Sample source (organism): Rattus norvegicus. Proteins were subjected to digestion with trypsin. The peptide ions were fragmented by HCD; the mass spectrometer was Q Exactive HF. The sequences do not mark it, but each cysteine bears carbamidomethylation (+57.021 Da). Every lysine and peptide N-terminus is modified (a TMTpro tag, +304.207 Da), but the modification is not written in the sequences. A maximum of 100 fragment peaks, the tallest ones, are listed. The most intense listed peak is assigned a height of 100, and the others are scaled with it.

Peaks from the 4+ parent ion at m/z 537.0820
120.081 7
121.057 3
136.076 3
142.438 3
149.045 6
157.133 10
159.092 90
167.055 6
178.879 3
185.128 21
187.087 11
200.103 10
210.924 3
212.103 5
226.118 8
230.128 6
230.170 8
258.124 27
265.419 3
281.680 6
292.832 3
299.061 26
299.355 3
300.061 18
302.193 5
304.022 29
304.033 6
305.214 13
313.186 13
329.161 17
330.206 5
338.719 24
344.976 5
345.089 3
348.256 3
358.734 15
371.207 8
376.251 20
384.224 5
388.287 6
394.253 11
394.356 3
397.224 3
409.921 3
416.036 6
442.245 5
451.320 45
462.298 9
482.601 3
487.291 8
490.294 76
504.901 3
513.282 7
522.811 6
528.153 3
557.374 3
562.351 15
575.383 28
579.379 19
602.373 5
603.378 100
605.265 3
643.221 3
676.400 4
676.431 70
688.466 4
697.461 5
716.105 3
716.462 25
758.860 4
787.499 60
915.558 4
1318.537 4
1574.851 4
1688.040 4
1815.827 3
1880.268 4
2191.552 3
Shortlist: {"ANIIAWALAQIPQK": "99%"}
Modifications: only the fixed ones
Chemical formula: C88[13C]14H167N21[15N]4O24
Precursor error: +1.0 ppm
Cleavages seen: 8 of 13
Precursor neutral mass: 2144.299 Da
Stretches of unproven order: W6-I11
Fragment matches: 451.32 y1; 579.38 y2; 676.43 y3; 338.72 y3^2+; 376.25 b1; 490.29 b2; 603.38 b3; 716.46 b4; 787.50 b5; 562.35 y2-17; 281.68 y2-17^2+; 330.21 y3-17^2+; 348.26 a1; 462.30 a2; 575.38 a3; 688.47 a4; 157.13 IA-28 internal; 185.13 IA internal; 200.10 AQ internal; 226.12 PQ internal; 230.13 AW-28 internal; 258.12 AW internal; 313.19 LAQ internal; 329.16 AWA internal; 371.21 IAW internal; 384.22 ALAQ internal; 442.25 IAWA internal; 159.09 W immonium; 305.21 tag ion